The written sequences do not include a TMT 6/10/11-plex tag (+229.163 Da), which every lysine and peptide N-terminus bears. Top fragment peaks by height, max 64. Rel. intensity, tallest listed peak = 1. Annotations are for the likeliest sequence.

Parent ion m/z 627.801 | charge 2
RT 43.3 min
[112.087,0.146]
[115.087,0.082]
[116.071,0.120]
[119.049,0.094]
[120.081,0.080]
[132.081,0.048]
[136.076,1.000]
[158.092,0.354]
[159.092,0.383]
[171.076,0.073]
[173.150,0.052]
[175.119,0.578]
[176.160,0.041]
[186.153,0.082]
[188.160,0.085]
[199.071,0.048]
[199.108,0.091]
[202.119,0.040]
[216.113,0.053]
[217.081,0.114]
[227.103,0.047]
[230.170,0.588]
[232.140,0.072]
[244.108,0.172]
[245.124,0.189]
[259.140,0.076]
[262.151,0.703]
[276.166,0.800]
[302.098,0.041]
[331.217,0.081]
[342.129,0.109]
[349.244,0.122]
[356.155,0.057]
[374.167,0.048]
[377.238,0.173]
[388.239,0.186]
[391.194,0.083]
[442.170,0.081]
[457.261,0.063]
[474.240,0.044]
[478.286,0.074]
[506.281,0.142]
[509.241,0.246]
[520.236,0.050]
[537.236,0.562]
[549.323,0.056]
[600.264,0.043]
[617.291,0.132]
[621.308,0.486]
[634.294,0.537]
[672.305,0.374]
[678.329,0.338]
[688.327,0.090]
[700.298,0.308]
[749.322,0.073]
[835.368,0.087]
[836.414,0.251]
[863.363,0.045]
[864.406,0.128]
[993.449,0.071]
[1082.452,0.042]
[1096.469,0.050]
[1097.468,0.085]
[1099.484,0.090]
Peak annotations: 175.119 (y1); 262.151 (y2); 391.194 (y3); 634.294 (y5); 749.322 (y6); 377.238 (b1); 506.281 (b2); 621.308 (b3); 678.329 (b4); 864.406 (b5); 993.449 (b6); 158.092 (y1-NH3); 245.124 (y2-NH3); 374.167 (y3-NH3); 349.244 (a1); 478.286 (a2); 836.414 (a5); 302.098 (EDG internal); 112.087 (R-NH3 immonium); 120.081 (F immonium); 159.092 (W immonium); 230.170 (intact tag)
Best hit: FEDGWESR (prob. 0.99)
Molecular formula: C53[13C]4H80N13[15N]O18; Calculated monoisotopic mass: 1253.5880 Da; Explained intensity: 48%; Bond coverage: 7 of 7; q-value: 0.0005; Species: Pisum sativum; Measured neutral mass: 1253.587 Da

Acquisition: The sample was sourced from Lathyrus oleraceus subsp. oleraceus. Recorded for this sample: material: seed protein isolate. enzyme=trypsin. Fragmentation by HCD; spectra measured on Q Exactive.